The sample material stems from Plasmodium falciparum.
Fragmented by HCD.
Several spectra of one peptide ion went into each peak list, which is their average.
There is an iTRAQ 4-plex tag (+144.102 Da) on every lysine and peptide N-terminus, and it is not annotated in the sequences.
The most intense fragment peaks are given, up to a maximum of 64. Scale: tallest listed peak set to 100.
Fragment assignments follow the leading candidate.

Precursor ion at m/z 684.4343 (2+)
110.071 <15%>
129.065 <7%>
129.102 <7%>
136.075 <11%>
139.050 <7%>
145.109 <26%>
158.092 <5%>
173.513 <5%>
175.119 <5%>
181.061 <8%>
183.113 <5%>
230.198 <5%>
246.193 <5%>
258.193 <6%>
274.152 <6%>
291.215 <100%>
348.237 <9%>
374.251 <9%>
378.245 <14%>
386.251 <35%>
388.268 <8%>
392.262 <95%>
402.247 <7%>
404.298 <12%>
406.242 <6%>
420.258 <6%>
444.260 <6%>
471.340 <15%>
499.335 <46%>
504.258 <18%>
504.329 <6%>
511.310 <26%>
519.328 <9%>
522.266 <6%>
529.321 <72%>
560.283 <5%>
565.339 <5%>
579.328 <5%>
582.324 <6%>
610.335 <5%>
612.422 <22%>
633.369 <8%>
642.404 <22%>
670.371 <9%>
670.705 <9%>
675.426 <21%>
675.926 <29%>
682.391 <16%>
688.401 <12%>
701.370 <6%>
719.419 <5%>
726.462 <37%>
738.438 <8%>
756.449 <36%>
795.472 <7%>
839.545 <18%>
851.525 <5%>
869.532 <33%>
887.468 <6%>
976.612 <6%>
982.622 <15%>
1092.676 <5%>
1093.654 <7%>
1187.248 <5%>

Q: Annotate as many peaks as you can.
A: [(291.22, "y1"), (392.26, "y2"), (529.32, "y3"), (499.34, "b3"), (726.46, "b5"), (756.45, "y5"), (386.25, "b2"), (869.53, "y6"), (675.93, "precursor-NH3²⁺"), (145.11, "cleaved tag"), (511.31, "y3-H2O"), (612.42, "b4"), (642.40, "y4"), (675.43, "precursor-H2O²⁺"), (839.55, "b6"), (110.07, "immonium H"), (982.62, "y7"), (471.34, "a3"), (374.25, "y2-H2O"), (738.44, "y5-H2O"), (1093.65, "y8-NH3"), (258.19, "b1"), (976.61, "b7"), (230.20, "a1"), (851.53, "y6-H2O")]

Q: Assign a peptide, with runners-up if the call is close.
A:
  IQILNIHTK - 0.99

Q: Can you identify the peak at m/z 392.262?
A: m/z 392.262 represents y2, namely the last 2 residues (TK), charge 1+.

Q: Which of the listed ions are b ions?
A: b1, b2, b3, b4, b5, b6 and b7.

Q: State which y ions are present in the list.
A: y1, y2, y3, y4, y5, y6 and y7.